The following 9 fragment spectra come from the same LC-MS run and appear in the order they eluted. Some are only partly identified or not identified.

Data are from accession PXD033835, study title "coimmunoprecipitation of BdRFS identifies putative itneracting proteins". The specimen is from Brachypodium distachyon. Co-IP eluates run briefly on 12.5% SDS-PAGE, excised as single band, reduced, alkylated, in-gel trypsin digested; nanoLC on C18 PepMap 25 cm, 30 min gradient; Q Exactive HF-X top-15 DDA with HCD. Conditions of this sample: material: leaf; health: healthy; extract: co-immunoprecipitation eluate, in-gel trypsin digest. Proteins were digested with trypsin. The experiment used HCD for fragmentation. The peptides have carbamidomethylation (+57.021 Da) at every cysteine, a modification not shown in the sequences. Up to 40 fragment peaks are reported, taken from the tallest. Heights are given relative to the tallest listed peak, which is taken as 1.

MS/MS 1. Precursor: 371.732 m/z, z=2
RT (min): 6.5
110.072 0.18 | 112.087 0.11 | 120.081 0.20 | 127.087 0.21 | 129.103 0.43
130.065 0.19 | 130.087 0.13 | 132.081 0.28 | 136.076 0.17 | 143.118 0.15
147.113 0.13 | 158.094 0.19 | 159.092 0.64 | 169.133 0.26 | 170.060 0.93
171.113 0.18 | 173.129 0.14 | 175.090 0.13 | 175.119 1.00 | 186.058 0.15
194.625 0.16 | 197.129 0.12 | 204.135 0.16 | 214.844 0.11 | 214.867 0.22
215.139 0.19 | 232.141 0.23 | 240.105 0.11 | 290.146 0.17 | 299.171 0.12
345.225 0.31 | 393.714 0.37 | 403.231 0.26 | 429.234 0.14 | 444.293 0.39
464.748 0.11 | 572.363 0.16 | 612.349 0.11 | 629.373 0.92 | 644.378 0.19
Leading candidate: IGQVIGR (95%)
Modified residues: none
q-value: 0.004
Source protein: Fibronectin type III-like domain-containing protein (LOC100826449, I1IF60)
Peak assignments:
110.072 0.18 ? | 112.087 0.11 imm R-NH3 | 120.081 0.20 ? | 127.087 0.21 ? | 129.103 0.43 ?
130.065 0.19 ? | 130.087 0.13 ? | 132.081 0.28 ? | 136.076 0.17 ? | 143.118 0.15 a2
147.113 0.13 ? | 158.094 0.19 y1-NH3 | 159.092 0.64 ? | 169.133 0.26 ? | 170.060 0.93 ?
171.113 0.18 b2 | 173.129 0.14 ? | 175.090 0.13 ? | 175.119 1.00 y1 | 186.058 0.15 ?
194.625 0.16 ? | 197.129 0.12 ? | 204.135 0.16 ? | 214.844 0.11 ? | 214.867 0.22 ?
215.139 0.19 ? | 232.141 0.23 y2 | 240.105 0.11 ? | 290.146 0.17 ? | 299.171 0.12 b3
345.225 0.31 y3 | 393.714 0.37 ? | 403.231 0.26 ? | 429.234 0.14 ? | 444.293 0.39 y4
464.748 0.11 ? | 572.363 0.16 ? | 612.349 0.11 y6-NH3 | 629.373 0.92 y6 | 644.378 0.19 ?

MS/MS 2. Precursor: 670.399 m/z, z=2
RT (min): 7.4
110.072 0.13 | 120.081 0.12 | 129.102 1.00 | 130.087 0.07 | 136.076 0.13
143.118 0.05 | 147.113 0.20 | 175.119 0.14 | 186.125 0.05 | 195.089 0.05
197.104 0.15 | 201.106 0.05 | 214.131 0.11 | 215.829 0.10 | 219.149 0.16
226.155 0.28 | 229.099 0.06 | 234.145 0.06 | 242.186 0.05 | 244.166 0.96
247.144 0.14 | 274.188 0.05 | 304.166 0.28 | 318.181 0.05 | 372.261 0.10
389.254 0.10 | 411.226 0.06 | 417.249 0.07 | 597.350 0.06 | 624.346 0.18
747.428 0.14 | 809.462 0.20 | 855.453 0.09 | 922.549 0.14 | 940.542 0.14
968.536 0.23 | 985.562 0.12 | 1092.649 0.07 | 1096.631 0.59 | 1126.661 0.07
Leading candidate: unassigned

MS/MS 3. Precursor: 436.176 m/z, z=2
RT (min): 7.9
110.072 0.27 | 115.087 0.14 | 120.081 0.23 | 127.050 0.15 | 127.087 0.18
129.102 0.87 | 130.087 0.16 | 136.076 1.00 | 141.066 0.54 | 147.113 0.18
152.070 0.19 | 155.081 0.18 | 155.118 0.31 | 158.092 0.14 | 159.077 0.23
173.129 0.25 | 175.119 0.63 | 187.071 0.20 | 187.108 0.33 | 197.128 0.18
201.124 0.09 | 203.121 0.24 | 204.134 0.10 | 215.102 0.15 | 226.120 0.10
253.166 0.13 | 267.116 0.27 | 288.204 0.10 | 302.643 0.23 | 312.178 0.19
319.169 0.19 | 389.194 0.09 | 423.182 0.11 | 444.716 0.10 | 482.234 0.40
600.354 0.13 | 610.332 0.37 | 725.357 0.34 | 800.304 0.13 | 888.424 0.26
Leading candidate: none found

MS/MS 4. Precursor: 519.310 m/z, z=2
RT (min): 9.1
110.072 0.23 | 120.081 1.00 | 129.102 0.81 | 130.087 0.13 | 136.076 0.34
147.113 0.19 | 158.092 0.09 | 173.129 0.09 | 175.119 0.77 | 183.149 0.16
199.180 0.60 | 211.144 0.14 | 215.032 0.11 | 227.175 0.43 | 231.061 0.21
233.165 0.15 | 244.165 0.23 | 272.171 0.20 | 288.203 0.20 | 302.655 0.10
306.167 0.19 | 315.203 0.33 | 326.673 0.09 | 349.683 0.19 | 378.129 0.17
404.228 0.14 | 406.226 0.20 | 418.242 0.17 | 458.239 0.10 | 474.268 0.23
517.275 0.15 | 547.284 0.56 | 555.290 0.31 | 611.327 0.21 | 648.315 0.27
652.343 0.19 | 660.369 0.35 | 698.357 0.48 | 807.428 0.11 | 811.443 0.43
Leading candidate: LLLSHGELR (95%)
Modified residues: none
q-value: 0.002
Source protein: 4-alpha-glucanotransferase (LOC100839794, A0A0Q3GVX8)
Peak assignments:
110.072 0.23 imm H | 120.081 1.00 ? | 129.102 0.81 ? | 130.087 0.13 ? | 136.076 0.34 ?
147.113 0.19 ? | 158.092 0.09 y1-NH3 | 173.129 0.09 ? | 175.119 0.77 y1 | 183.149 0.16 ?
199.180 0.60 a2 | 211.144 0.14 ? | 215.032 0.11 ? | 227.175 0.43 b2 | 231.061 0.21 ?
233.165 0.15 ? | 244.165 0.23 ? | 272.171 0.20 ? | 288.203 0.20 y2 | 302.655 0.10 ?
306.167 0.19 y5²⁺ | 315.203 0.33 ? | 326.673 0.09 ? | 349.683 0.19 y6²⁺ | 378.129 0.17 ?
404.228 0.14 ? | 406.226 0.20 y7²⁺ | 418.242 0.17 ? | 458.239 0.10 ? | 474.268 0.23 y4
517.275 0.15 ? | 547.284 0.56 ? | 555.290 0.31 ? | 611.327 0.21 y5 | 648.315 0.27 ?
652.343 0.19 ? | 660.369 0.35 ? | 698.357 0.48 y6 | 807.428 0.11 ? | 811.443 0.43 y7
Probably co-isolated: DDFIEKDR, charge 2, m/z 519.25; its peaks: 231.061 b2 | 378.129 b3 | 418.242 y3 | 547.284 y4 | 660.369 y5

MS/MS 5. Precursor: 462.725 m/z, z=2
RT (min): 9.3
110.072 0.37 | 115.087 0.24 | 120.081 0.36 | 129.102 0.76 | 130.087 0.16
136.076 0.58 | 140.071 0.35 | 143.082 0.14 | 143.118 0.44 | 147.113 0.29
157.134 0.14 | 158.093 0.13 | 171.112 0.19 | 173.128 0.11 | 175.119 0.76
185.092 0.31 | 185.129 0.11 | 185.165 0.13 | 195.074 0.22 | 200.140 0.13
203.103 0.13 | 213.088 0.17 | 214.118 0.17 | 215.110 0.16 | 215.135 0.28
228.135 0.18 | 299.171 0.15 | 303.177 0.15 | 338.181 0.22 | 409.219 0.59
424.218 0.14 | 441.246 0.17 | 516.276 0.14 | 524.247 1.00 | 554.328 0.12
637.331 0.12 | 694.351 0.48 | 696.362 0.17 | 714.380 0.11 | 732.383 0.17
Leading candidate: ETGLDAYR (98%)
Modified residues: none
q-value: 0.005
Peak assignments:
110.072 0.37 ? | 115.087 0.24 ? | 120.081 0.36 ? | 129.102 0.76 ? | 130.087 0.16 ?
136.076 0.58 imm Y | 140.071 0.35 ? | 143.082 0.14 ? | 143.118 0.44 ? | 147.113 0.29 ?
157.134 0.14 ? | 158.093 0.13 y1-NH3 | 171.112 0.19 ? | 173.128 0.11 ? | 175.119 0.76 y1
185.092 0.31 ? | 185.129 0.11 ? | 185.165 0.13 ? | 195.074 0.22 ? | 200.140 0.13 ?
203.103 0.13 a2 | 213.088 0.17 b2-H2O | 214.118 0.17 ? | 215.110 0.16 ? | 215.135 0.28 ?
228.135 0.18 ? | 299.171 0.15 ? | 303.177 0.15 ? | 338.181 0.22 y2 | 409.219 0.59 y3
424.218 0.14 ? | 441.246 0.17 ? | 516.276 0.14 ? | 524.247 1.00 y4 | 554.328 0.12 ?
637.331 0.12 y5 | 694.351 0.48 y6 | 696.362 0.17 ? | 714.380 0.11 ? | 732.383 0.17 ?

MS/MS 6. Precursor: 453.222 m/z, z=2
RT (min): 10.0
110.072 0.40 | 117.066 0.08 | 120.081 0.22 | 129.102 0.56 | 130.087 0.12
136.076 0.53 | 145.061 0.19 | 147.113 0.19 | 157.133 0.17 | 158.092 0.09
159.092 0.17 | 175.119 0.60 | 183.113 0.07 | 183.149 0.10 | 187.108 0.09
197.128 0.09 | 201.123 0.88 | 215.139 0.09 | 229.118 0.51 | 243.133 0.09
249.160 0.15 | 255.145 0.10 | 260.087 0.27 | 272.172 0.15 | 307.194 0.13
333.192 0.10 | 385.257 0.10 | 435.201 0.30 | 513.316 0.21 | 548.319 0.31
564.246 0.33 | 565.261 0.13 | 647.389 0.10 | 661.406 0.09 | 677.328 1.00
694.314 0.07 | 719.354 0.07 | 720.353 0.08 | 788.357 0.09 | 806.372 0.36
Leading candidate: VELEMER (95%)
Modified residues: none
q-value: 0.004
Source protein: Rubisco accumulation factor 1 C-terminal domain-containing protein (LOC100844485, I1I4C8)
Peak assignments:
110.072 0.40 ? | 117.066 0.08 ? | 120.081 0.22 ? | 129.102 0.56 ? | 130.087 0.12 ?
136.076 0.53 ? | 145.061 0.19 ? | 147.113 0.19 ? | 157.133 0.17 ? | 158.092 0.09 y1-NH3
159.092 0.17 ? | 175.119 0.60 y1 | 183.113 0.07 ? | 183.149 0.10 ? | 187.108 0.09 ?
197.128 0.09 ? | 201.123 0.88 a2 | 215.139 0.09 int EL-CO | 229.118 0.51 b2 | 243.133 0.09 int EL
249.160 0.15 ? | 255.145 0.10 ? | 260.087 0.27 ? | 272.172 0.15 ? | 307.194 0.13 ?
333.192 0.10 ? | 385.257 0.10 ? | 435.201 0.30 y3 | 513.316 0.21 ? | 548.319 0.31 ?
564.246 0.33 y4 | 565.261 0.13 ? | 647.389 0.10 ? | 661.406 0.09 ? | 677.328 1.00 y5
694.314 0.07 ? | 719.354 0.07 ? | 720.353 0.08 ? | 788.357 0.09 y6-H2O | 806.372 0.36 y6
Probably co-isolated: SGDVYIPR, charge 2, m/z 453.74; its peaks: 145.061 b2 | 260.087 b3 | 272.172 y2 | 385.257 y3 | 548.319 y4 | 647.389 y5

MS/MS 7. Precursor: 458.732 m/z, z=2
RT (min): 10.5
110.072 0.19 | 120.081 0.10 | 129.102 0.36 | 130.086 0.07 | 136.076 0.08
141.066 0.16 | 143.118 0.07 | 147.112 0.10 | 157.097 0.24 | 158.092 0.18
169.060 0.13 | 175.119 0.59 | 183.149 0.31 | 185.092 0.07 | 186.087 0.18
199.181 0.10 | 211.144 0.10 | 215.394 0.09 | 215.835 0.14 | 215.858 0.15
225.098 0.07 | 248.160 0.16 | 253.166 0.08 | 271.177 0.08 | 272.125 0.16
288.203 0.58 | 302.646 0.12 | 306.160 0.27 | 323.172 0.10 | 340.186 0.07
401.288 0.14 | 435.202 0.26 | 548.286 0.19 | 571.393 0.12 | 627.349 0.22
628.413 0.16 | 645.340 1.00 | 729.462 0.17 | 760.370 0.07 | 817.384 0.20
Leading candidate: VGDPIEMR (99%)
Modified residues: none
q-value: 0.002
Source protein: Uncharacterized protein (LOC104582731, I1HL79)
Peak assignments:
110.072 0.19 ? | 120.081 0.10 ? | 129.102 0.36 a2 | 130.086 0.07 ? | 136.076 0.08 ?
141.066 0.16 ? | 143.118 0.07 ? | 147.112 0.10 ? | 157.097 0.24 b2 | 158.092 0.18 y1-NH3
169.060 0.13 ? | 175.119 0.59 y1 | 183.149 0.31 int PI-CO | 185.092 0.07 ? | 186.087 0.18 ?
199.181 0.10 ? | 211.144 0.10 int PI | 215.394 0.09 ? | 215.835 0.14 ? | 215.858 0.15 ?
225.098 0.07 ? | 248.160 0.16 ? | 253.166 0.08 ? | 271.177 0.08 ? | 272.125 0.16 b3
288.203 0.58 ? | 302.646 0.12 ? | 306.160 0.27 y2 | 323.172 0.10 y5²⁺ | 340.186 0.07 int PIE
401.288 0.14 ? | 435.202 0.26 y3 | 548.286 0.19 y4 | 571.393 0.12 ? | 627.349 0.22 ?
628.413 0.16 ? | 645.340 1.00 y5 | 729.462 0.17 ? | 760.370 0.07 y6 | 817.384 0.20 y7

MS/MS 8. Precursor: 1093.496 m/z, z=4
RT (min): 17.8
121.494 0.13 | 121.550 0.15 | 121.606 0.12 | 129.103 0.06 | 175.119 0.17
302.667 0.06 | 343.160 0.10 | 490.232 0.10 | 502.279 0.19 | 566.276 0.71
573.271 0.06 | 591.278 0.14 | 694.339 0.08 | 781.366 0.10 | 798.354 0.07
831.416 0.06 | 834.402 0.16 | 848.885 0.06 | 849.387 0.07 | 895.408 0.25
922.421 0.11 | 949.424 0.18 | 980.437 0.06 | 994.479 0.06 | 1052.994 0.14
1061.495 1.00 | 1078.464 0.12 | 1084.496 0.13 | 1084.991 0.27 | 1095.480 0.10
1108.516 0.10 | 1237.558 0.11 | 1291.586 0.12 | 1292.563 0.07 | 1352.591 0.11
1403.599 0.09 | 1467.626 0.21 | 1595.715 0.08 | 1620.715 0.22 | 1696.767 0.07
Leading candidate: unidentified

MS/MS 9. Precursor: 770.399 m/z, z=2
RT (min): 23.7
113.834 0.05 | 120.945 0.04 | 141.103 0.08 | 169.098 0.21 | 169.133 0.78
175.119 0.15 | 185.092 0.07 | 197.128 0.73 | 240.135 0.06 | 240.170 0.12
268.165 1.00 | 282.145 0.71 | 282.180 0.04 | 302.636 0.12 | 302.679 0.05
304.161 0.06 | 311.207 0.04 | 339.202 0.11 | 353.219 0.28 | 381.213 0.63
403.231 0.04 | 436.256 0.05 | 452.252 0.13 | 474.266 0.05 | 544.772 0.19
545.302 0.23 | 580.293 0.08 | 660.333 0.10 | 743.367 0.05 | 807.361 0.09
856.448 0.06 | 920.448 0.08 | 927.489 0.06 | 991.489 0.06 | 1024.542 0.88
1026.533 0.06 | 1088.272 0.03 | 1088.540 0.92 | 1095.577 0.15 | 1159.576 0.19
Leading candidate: not identified